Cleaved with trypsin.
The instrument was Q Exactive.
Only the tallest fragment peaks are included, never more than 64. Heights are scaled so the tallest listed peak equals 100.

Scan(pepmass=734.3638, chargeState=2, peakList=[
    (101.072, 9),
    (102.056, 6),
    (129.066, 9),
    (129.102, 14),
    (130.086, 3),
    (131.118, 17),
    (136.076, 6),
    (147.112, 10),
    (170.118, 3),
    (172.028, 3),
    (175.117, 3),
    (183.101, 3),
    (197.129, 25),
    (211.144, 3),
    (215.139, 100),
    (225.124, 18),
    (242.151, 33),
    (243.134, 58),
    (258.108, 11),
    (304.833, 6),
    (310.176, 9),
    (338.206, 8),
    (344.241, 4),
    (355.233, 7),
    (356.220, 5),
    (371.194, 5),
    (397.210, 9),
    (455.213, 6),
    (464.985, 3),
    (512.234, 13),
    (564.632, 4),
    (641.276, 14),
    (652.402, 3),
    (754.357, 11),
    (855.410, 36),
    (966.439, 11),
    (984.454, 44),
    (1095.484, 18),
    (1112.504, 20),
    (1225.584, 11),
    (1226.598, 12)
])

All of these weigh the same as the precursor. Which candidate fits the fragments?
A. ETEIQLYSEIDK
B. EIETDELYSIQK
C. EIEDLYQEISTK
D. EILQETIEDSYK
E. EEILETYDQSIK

Option: D; peptide: EILQETIEDSYK.

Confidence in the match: almost certain, 99%
Ions assigned: y1 (147.112), y2 (310.176), y3 (397.210), y4 (512.234), y5 (641.276), y6 (754.357), y7 (855.410), y8 (984.454), y9 (1112.504), y10 (1225.584), b2 (243.134), b3 (356.220), y1-H2O (129.102), y1-NH3 (130.086), y8-H2O (966.439), y9-NH3 (1095.484), b2-H2O (225.124), b3-H2O (338.206), a1 (102.056), a2 (215.139), int(LQ) (242.151), int(QE) (258.108), int(ILQ) (355.233), int(LQE) (371.194), imm(Q) (101.072), imm(Y) (136.076), y10 iso1 (1226.598)